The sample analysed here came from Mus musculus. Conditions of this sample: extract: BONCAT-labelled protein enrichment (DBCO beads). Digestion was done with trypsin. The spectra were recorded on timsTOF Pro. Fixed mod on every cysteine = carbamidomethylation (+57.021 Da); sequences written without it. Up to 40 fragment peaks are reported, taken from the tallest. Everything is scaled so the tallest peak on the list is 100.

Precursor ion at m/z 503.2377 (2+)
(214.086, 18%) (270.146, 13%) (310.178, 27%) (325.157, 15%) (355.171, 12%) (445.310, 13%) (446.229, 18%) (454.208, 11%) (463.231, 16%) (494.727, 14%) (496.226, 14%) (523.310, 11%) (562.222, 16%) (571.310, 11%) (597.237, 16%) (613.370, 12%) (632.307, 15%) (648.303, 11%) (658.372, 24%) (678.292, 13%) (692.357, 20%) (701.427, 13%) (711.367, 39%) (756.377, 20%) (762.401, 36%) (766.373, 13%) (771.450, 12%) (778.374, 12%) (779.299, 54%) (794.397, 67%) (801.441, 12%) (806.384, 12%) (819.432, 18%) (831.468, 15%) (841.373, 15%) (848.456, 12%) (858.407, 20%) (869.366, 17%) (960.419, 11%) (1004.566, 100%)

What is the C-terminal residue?
K, lysine.

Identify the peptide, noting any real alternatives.
FM[Oxidation]NSTVYK, near certain, 98%

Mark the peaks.
310.18 -> y_2; 494.73 -> precursor-17^2; 597.24 -> b_5; 632.31 -> b_6-64; 678.29 -> b_6-18; 711.37 -> y_6; 841.37 -> y_7-17; 858.41 -> y_7